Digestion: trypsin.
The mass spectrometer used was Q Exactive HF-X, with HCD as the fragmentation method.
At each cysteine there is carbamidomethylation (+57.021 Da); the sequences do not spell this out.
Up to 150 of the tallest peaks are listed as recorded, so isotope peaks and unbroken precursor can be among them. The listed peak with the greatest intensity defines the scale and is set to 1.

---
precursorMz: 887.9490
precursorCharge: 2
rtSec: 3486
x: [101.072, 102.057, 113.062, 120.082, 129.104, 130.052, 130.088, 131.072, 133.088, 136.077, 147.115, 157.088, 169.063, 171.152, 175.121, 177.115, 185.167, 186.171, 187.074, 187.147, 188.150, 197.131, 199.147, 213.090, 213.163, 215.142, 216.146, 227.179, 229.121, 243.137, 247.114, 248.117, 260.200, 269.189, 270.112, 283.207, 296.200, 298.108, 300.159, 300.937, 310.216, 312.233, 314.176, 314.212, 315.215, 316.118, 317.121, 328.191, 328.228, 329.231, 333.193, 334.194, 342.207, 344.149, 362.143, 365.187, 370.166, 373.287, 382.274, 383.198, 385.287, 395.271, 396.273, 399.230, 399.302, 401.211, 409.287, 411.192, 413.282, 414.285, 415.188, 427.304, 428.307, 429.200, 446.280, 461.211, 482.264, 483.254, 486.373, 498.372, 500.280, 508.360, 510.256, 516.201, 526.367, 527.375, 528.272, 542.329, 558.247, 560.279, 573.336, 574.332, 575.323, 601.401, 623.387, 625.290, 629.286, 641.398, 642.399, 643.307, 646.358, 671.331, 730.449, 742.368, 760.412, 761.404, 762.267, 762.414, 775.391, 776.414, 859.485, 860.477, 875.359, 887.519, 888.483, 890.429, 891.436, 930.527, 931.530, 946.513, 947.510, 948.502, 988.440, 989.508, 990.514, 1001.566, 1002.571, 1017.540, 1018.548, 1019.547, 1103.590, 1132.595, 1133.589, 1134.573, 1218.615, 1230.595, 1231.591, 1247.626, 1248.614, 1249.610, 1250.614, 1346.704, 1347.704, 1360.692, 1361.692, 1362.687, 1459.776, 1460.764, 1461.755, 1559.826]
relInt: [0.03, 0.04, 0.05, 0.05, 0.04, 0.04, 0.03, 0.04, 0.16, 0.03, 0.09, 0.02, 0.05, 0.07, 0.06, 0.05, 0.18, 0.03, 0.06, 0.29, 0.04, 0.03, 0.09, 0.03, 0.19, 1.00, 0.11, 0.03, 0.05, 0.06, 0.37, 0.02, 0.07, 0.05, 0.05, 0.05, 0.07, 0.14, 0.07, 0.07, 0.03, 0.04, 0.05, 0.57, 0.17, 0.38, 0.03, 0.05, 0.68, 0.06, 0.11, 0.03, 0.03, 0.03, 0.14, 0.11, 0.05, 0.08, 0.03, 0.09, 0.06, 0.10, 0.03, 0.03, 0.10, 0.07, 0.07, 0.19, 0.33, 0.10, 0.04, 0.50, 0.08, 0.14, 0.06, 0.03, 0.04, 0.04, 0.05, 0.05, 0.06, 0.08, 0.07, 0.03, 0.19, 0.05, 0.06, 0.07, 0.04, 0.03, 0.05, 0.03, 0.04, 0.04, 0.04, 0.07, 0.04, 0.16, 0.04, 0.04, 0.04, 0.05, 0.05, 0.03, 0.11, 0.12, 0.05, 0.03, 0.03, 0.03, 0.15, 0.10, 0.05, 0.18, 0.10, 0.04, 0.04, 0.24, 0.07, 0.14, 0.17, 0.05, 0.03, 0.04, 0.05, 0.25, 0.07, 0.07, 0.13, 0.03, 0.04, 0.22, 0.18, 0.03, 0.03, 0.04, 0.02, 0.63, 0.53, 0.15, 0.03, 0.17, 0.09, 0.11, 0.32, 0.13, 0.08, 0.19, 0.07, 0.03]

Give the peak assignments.
mz,ion
1247.626,y11
316.118,b3
1001.566,y9
930.527,y8
1132.595,y10
411.192,b4-H2O
1133.589,y10 isotope
1346.704,y12
859.485,y7
298.108,b3-H2O
429.200,b4
147.115,y1
1347.704,y12 isotope
373.287,y3
1459.776,y13
260.200,y2
300.159,internal GEL
625.290,b6-H2O
401.211,a4
931.530,y8 isotope
510.256,b5-H2O
1002.571,y9 isotope
187.074,b2
528.272,b5
500.280,a5
328.191,internal LVD
730.449,y6
486.373,y4
169.063,b2-H2O
129.104,y1-H2O
102.057,a1
601.401,y5
1230.595,y11-NH3
643.307,b6
317.121,b3 isotope
342.207,internal ELV
130.088,y1-NH3
399.230,internal GELV
1231.591,y11-NH3 isotope

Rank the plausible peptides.
EGELVDMAAEEDIIIK
Probability: 90%
Probable second peptide in the scan: TLVVIDDASVNAEISAR, 2+, precursor 886.99. Ions: y1 175.121, b2 215.142, b3 314.212, y3 333.193, b4 413.282, y4 446.280, b5 526.367, y5 575.323, b6 641.398, y6 646.358, y9 946.513, y10 1017.540, y13 1360.692